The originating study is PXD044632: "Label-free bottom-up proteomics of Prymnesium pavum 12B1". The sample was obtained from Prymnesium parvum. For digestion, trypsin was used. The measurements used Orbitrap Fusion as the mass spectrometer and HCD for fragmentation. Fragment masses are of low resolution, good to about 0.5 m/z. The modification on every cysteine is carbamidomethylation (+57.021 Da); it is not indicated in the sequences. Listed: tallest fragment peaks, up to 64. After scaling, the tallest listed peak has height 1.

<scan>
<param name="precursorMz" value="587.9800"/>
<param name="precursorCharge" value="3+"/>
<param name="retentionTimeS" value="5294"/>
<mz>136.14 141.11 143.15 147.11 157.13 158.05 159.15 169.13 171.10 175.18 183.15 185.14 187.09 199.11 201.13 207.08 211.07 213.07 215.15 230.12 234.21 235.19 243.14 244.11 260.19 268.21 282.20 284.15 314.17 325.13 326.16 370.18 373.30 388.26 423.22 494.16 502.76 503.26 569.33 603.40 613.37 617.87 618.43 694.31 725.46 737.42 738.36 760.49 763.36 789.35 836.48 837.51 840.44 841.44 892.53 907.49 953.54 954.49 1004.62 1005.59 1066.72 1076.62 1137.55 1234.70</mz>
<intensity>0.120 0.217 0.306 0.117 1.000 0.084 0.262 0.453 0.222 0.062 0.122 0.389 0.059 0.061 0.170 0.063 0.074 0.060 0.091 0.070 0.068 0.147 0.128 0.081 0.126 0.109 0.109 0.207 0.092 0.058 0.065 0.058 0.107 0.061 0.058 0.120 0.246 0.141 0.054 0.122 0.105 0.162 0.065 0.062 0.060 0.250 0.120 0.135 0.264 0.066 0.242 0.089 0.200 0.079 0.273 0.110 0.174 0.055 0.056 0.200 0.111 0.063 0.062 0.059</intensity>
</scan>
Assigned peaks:
147.11 → y1
157.13 → a2
185.14 → b2
243.14 → y2-NH3
260.19 → y2
314.17 → b3
370.18 → y3-H2O
388.26 → y3
569.33 → y10^2+
617.87 → y11^2+
725.46 → y6
789.35 → y14^2+
840.44 → y7
841.44 → y7 isotope
953.54 → y8
954.49 → y8 isotope
1066.72 → y9
1137.55 → y10
1234.70 → y11
First choice: AIEVDPALLDEAHQLK (0.99)
Modified residues: none | Theoretical neutral mass: 1760.9309 Da | Precursor mass error: -7.2 ppm | Matched intensity: 33% | Cleavages seen: 11 of 15 | From protein: Inositol phosphatase domain-containing protein (AB1Y20_013382, A0AB34IIJ2) | Location: 328-343 | Species: Prymnesium parvum | Observed mass: 1760.918 Da | Order not fixed by the main ion series: A1-I2, V4-D5, E11-H13